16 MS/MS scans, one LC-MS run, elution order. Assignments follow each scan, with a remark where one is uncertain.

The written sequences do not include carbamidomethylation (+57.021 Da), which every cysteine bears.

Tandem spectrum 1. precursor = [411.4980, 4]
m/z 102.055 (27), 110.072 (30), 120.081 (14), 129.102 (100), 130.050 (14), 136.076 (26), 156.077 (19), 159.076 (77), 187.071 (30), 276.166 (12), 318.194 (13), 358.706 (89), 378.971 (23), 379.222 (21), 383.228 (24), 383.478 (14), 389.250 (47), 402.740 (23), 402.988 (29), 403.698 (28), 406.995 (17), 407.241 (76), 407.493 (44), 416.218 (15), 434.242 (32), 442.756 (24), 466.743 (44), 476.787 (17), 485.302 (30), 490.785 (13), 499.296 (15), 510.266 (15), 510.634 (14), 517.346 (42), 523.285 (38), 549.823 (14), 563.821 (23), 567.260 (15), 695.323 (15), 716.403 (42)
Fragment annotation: 102.06 -> imm. E; 389.25 -> y(3)+; 407.00 -> precursor-H2O++++; 407.24 -> precursor-NH3++++; 407.49 -> precursor-NH3++++ M+1; 434.24 -> b(7)-NH3++; 442.76 -> b(7)++; 490.79 -> b(8)-NH3++; 499.30 -> b(8)++; 517.35 -> y(4)+; 563.82 -> b(9)++
Proposed peptides:
* KVRTRENLEKTRL (90%)

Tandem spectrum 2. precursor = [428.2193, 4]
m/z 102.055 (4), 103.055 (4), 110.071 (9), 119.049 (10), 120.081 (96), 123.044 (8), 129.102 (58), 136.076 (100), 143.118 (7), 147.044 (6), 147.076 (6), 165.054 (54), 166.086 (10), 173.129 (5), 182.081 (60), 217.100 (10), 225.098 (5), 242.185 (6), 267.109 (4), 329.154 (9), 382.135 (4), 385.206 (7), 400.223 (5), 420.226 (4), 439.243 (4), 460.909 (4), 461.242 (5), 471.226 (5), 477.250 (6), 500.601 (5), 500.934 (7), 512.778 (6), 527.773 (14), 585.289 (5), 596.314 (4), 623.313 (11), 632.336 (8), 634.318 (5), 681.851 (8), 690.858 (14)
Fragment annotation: 102.06 -> imm. E; 110.07 -> imm. H; 120.08 -> imm. F; 136.08 -> imm. Y; 182.08 -> y(1)+; 242.19 -> b(2)+; 267.11 -> int(EH); 382.14 -> int(EHD); 460.91 -> b(12)+++; 461.24 -> b(12)+++ M+1; 623.31 -> b(5)+; 681.85 -> b(12)-H2O++; 690.86 -> b(12)++
Proposed peptides:
* LKEHDVKKEDGTFY isolated at M+1 (90%)

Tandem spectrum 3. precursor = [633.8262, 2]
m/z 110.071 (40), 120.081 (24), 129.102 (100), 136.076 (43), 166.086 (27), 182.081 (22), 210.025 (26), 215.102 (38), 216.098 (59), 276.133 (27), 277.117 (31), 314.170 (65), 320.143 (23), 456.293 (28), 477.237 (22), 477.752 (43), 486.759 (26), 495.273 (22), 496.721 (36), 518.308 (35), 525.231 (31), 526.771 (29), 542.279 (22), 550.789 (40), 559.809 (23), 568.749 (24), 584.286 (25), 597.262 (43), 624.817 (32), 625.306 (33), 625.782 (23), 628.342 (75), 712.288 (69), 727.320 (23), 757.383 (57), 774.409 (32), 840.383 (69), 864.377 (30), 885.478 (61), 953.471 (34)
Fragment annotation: 120.08 -> imm. F; 166.09 -> y(1)+; 276.13 -> y(2)-H2O+; 277.12 -> y(2)-NH3+; 456.29 -> b(4)+; 477.75 -> b(9)-H2O++; 486.76 -> b(9)++; 542.28 -> b(10)-NH3++; 550.79 -> b(10)++; 624.82 -> precursor-NH3++; 628.34 -> b(6)+; 757.38 -> b(7)+; 885.48 -> b(8)+
Proposed peptides:
* RSVLGDEKSQF isolated at M+1 (99%)

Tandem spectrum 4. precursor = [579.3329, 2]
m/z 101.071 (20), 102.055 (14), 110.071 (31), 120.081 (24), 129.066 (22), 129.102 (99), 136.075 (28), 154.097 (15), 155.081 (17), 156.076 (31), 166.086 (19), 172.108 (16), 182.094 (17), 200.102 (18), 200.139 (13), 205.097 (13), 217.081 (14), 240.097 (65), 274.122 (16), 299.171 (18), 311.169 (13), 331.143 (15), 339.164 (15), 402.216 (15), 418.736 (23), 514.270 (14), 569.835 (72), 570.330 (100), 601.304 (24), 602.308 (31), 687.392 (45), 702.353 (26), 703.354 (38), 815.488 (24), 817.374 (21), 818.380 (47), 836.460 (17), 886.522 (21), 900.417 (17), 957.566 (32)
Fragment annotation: 101.07 -> a(1)+; 172.11 -> a(2)+; 182.09 -> b(2)-H2O+; 200.10 -> b(2)+; 205.10 -> y(1)+; 418.74 -> b(8)-NH3++; 687.39 -> y(5)+; 815.49 -> y(6)+; 886.52 -> y(7)+; 957.57 -> y(8)+
Proposed peptides:
* QAAAKNIRVW isolated at M+1 (99%)

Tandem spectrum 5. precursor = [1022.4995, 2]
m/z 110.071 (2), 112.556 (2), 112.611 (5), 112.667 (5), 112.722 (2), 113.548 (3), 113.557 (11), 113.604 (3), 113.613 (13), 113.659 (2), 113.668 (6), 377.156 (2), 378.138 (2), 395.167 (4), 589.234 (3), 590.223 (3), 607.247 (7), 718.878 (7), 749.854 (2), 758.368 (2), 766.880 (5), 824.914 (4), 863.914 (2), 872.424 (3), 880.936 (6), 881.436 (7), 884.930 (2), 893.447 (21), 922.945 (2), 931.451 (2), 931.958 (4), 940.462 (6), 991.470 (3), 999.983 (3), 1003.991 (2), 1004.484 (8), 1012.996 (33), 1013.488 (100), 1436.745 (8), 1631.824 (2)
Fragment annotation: 110.07 -> imm. H; 377.16 -> b(3)-H2O+; 378.14 -> b(3)-NH3+; 395.17 -> b(3)+; 589.23 -> b(5)-H2O+; 590.22 -> b(5)-NH3+; 607.25 -> b(5)+; 718.88 -> y(12)++; 758.37 -> b(13)-NH3++; 766.88 -> b(13)++; 824.91 -> y(14)++; 872.42 -> b(15)-NH3++; 880.94 -> b(15)++; 881.44 -> b(15)++ M+1; 884.93 -> y(15)-NH3++; 893.45 -> y(15)++; 922.95 -> b(16)-NH3++; 1013.00 -> precursor-H2O++; 1013.49 -> precursor-NH3++; 1436.75 -> y(12)+; 1631.82 -> b(14)+
Proposed peptides:
* QEHPDLARRTAQEVETY isolated at M+1 (90%)

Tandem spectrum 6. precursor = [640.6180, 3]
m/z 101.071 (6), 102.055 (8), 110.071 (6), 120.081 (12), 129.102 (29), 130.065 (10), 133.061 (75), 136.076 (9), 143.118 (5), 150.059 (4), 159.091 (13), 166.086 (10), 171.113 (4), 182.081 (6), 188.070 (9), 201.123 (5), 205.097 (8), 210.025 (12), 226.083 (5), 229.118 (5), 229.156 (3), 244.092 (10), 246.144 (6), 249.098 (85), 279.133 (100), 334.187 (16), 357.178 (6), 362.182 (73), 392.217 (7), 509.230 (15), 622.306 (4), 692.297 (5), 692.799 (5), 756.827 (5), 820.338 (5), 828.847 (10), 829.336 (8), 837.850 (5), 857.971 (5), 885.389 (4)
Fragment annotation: 101.07 -> a(1)+; 102.06 -> imm. E; 133.06 -> y(1)+; 159.09 -> imm. W; 226.08 -> b(2)-H2O+; 229.12 -> y(2)-NH3+; 244.09 -> b(2)+; 246.14 -> y(2)+; 357.18 -> b(3)+; 692.30 -> b(11)-H2O++; 692.80 -> b(11)-NH3++; 756.83 -> b(12)-H2O++; 820.34 -> y(7)+; 828.85 -> b(14)-H2O++; 829.34 -> b(14)-NH3++; 837.85 -> b(14)++; 885.39 -> b(15)-H2O++
Proposed peptides:
* QDIKKPDCDDWESGLN (90%)

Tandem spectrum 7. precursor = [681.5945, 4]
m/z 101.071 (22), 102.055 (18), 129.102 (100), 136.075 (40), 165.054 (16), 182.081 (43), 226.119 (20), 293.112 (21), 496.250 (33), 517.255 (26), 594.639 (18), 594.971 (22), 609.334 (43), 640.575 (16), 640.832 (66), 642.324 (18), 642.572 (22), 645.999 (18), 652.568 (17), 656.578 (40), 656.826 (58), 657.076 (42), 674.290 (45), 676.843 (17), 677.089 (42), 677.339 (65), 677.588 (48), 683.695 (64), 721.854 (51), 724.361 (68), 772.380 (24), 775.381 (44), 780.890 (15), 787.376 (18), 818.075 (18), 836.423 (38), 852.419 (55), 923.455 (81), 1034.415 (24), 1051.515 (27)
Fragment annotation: 101.07 -> imm. Q; 129.10 -> a(2)+; 136.08 -> imm. Y; 182.08 -> y(1)+; 496.25 -> y(4)+; 517.26 -> y(9)-H2O++; 609.33 -> y(5)+; 640.83 -> y(11)++; 642.32 -> y(22)++++; 642.57 -> y(22)++++ M+1; 646.00 -> y(17)+++; 656.58 -> y(23)++++; 656.83 -> y(23)++++ M+1; 657.08 -> y(23)++++ M+2; 674.29 -> b(6)+; 676.84 -> precursor-H2O++++; 677.09 -> precursor-NH3++++; 677.34 -> precursor-NH3++++ M+1; 677.59 -> precursor-NH3++++ M+2; 683.70 -> y(18)+++; 721.85 -> b(13)++; 724.36 -> y(6)+; 772.38 -> b(14)++; 775.38 -> y(20)+++; 787.38 -> b(7)+; 818.08 -> y(21)+++; 836.42 -> b(15)++; 852.42 -> y(7)+; 923.46 -> y(8)+; 1051.52 -> y(9)+
Proposed peptides:
* VGNKCDLPSRTVDTKQAQDLARSY isolated at M+1 (99%)

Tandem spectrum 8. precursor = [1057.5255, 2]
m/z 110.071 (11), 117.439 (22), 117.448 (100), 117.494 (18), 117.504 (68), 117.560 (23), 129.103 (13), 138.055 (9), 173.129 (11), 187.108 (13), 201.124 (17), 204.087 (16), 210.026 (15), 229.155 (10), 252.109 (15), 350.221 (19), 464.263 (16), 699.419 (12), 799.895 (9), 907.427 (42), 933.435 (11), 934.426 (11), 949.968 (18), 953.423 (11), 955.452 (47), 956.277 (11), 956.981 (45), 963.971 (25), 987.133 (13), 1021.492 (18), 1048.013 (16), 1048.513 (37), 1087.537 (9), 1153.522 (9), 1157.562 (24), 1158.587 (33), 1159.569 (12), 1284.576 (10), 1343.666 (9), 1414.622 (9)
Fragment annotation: 187.11 -> y(2)+; 699.42 -> y(7)+; 955.45 -> b(9)+; 1048.01 -> precursor-NH3++; 1048.51 -> precursor-NH3++ M+1; 1157.56 -> y(11)+; 1284.58 -> b(12)+; 1343.67 -> y(13)+
Proposed peptides:
* AEINANRADAEEEAATRIPA isolated at M+2 (90%)

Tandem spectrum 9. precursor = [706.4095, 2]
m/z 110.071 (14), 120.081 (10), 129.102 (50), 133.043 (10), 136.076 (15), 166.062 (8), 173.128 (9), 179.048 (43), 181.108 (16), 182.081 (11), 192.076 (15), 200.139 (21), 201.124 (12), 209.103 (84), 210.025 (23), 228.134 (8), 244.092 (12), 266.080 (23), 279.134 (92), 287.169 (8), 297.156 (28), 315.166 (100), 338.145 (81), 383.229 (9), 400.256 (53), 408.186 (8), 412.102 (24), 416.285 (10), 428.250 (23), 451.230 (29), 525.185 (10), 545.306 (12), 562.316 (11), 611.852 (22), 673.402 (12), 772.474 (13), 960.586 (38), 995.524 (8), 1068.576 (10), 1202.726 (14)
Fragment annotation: 110.07 -> imm. H; 136.08 -> imm. Y; 181.11 -> a(2)+; 209.10 -> b(2)+; 338.15 -> b(3)+; 416.29 -> y(4)+; 451.23 -> b(4)+; 545.31 -> int(PKYGV); 562.32 -> b(10)++; 611.85 -> b(11)++; 673.40 -> int(PKYGVK); 960.59 -> y(9)+; 995.52 -> b(9)+
Proposed peptides:
* AHELPKYGVKVGL isolated at M+1 (99%)

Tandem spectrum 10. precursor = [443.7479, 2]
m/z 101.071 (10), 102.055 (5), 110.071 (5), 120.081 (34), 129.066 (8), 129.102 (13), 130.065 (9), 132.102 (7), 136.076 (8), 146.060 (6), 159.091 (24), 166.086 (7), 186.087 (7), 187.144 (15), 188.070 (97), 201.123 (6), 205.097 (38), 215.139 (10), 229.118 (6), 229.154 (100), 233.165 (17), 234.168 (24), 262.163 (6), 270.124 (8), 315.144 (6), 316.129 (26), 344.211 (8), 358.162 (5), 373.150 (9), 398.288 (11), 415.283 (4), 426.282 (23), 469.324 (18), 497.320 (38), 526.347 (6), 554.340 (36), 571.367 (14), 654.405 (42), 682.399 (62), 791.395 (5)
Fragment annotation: 101.07 -> imm. Q; 159.09 -> imm. W; 205.10 -> y(1)+; 315.14 -> y(2)-H2O+; 316.13 -> y(2)-NH3+; 373.15 -> y(3)-NH3+; 398.29 -> a(4)+; 426.28 -> b(4)+; 469.32 -> a(5)+; 497.32 -> b(5)+; 526.35 -> a(6)+; 554.34 -> b(6)+; 654.41 -> a(7)+; 682.40 -> b(7)+
Proposed peptides:
* RLGVAGQW (99%)

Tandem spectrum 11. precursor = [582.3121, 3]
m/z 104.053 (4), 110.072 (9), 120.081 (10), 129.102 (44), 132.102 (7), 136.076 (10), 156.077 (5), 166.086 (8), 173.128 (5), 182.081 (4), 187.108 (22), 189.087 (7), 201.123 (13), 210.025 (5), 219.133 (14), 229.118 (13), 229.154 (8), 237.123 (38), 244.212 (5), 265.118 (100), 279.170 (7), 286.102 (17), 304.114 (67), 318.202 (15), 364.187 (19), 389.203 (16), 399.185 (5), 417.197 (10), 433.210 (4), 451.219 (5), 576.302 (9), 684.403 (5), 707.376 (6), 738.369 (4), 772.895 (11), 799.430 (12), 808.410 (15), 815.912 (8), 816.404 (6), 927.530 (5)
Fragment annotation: 104.05 -> imm. M; 132.10 -> y(1)+; 229.15 -> y(2)+; 684.40 -> y(6)+; 799.43 -> y(7)+; 927.53 -> y(8)+
Proposed peptides:
* KAMGDAEIKDGERLPL isolated at M+2 (90%)

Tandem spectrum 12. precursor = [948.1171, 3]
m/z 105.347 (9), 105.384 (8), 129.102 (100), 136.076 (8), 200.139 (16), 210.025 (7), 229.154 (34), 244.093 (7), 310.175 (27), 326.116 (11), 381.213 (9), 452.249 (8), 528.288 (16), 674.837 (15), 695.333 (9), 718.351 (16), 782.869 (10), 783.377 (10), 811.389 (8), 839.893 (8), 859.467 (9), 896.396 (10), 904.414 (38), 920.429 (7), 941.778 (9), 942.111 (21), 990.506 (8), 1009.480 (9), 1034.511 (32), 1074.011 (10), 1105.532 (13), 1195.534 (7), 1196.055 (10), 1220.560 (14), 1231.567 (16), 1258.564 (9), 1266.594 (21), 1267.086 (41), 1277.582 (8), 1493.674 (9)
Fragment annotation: 136.08 -> imm. Y; 200.14 -> int(AK); 244.09 -> int(EN); 310.18 -> y(2)+; 381.21 -> y(3)+; 452.25 -> y(4)+; 528.29 -> b(4)+; 674.84 -> b(11)++; 695.33 -> y(6)+; 718.35 -> b(12)++; 782.87 -> b(13)++; 783.38 -> b(13)++ M+1; 811.39 -> y(14)++; 839.89 -> b(14)++; 859.47 -> b(7)+; 904.41 -> b(15)++; 920.43 -> y(8)-NH3+; 941.78 -> precursor-H2O+++; 942.11 -> precursor-NH3+++; 990.51 -> b(8)+; 1009.48 -> b(17)++; 1034.51 -> y(9)+; 1074.01 -> b(18)++; 1105.53 -> b(9)+; 1195.53 -> b(20)++; 1220.56 -> b(10)+; 1266.59 -> b(22)++; 1267.09 -> b(22)++ M+1; 1277.58 -> y(11)+; 1493.67 -> y(13)+
Proposed peptides:
* RQKDIFAMDDKSENEPIENEAAKY isolated at M+1 (99%)

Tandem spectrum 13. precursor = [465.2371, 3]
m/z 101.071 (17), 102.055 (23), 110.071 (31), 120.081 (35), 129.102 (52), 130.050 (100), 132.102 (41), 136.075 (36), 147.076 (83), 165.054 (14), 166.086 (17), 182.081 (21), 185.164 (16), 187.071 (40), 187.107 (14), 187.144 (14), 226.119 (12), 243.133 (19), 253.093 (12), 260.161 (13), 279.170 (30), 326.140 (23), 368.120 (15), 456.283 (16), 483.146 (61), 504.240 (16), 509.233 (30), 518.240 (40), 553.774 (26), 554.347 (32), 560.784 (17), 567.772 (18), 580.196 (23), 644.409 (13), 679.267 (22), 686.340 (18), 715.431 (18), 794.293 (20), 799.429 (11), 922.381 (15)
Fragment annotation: 101.07 -> imm. Q; 110.07 -> imm. H; 130.05 -> y(1)-NH3+; 147.08 -> y(1)+; 243.13 -> y(2)-NH3+; 253.09 -> int(DH); 260.16 -> y(2)+; 368.12 -> b(3)+; 456.28 -> y(8)++; 483.15 -> b(4)+; 509.23 -> b(9)-H2O++; 518.24 -> b(9)++; 567.77 -> b(10)++; 580.20 -> b(5)+; 679.27 -> b(6)+; 715.43 -> y(6)+; 794.29 -> b(7)+; 922.38 -> b(8)+
Proposed peptides:
* DDHDPVDKIVLQ (99%)

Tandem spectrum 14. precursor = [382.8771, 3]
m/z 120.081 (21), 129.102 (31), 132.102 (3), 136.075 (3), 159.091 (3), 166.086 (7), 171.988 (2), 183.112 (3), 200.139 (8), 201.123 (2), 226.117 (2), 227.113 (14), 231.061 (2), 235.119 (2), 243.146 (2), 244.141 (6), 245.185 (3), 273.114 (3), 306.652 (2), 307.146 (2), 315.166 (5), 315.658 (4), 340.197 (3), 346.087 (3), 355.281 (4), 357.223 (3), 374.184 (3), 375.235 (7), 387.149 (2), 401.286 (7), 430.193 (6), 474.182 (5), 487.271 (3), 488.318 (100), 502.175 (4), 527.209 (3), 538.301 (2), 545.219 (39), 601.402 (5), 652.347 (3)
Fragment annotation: 132.10 -> y(1)+; 183.11 -> b(2)-NH3+; 200.14 -> b(2)+; 201.12 -> int(IS); 231.06 -> int(DD); 244.14 -> int(SR); 245.19 -> y(2)+; 273.11 -> b(5)++; 315.17 -> b(3)+; 346.09 -> int(DDD); 357.22 -> int(ISR); 401.29 -> y(3)+; 430.19 -> b(4)+; 474.18 -> int(KDDD); 488.32 -> y(4)+; 527.21 -> b(5)-H2O+; 545.22 -> b(5)+; 601.40 -> y(5)+
Proposed peptides:
* AKDDDISRLL isolated at M+1 (99%)

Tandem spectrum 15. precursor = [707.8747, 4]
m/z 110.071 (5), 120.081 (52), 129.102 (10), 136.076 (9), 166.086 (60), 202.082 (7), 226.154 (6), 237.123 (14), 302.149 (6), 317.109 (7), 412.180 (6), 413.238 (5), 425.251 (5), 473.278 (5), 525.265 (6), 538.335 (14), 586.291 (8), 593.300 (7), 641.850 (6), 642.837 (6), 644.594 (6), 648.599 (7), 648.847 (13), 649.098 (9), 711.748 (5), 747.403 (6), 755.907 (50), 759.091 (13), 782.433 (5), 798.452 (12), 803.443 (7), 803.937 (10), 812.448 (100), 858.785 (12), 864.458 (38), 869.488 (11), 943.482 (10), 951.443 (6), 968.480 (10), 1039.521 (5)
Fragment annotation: 120.08 -> imm. F; 166.09 -> y(1)+; 202.08 -> int(NS); 226.15 -> int(PK); 237.12 -> y(2)+; 317.11 -> int(SND); 425.25 -> int(PKAGA); 538.34 -> int(PKAGAL); 641.85 -> b(13)++; 755.91 -> b(15)++; 759.09 -> b(23)+++; 803.44 -> b(16)-H2O++; 803.94 -> b(16)-NH3++; 812.45 -> b(16)++; 864.46 -> b(26)+++
Proposed peptides:
* QVRANSAGATRAVEVLPKAGALNSNDAF isolated at M+1 (55%)

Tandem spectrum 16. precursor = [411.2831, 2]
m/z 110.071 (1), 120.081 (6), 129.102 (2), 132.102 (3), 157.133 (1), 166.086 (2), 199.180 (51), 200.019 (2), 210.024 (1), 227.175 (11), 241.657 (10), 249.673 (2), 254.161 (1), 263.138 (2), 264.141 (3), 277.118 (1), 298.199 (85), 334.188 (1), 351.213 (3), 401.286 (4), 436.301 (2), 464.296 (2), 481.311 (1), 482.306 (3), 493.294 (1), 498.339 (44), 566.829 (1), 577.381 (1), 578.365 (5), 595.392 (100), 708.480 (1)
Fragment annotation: 132.10 -> y(1)+; 199.18 -> a(2)+; 227.18 -> b(2)+; 249.67 -> y(4)++; 254.16 -> int(PR); 298.20 -> y(5)++; 351.21 -> int(PPR); 401.29 -> y(3)+; 464.30 -> int(LPPR); 481.31 -> y(4)-NH3+; 498.34 -> y(4)+; 577.38 -> b(5)+; 578.37 -> y(5)-NH3+; 595.39 -> y(5)+; 708.48 -> y(6)+
Proposed peptides:
* LLPPRIL (60%)
* LIPPLRI (25%)
* LLPPRLL (10%)

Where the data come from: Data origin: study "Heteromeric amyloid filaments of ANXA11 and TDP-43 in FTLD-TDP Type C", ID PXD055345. The sample comes from Homo sapiens. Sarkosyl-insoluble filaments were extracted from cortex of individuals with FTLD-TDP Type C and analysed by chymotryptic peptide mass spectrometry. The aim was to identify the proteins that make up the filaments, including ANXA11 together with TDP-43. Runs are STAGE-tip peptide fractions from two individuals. Recorded for this sample: material: prefrontal cortex, sarkosyl-insoluble filament extract; clinical group: FTLD-TDP type C; extract: sarkosyl-insoluble, chymotrypsin digest; fraction: 1. The protease here was chymotrypsin. Mass spectrometer: Q Exactive Plus. Fragmentation method: HCD.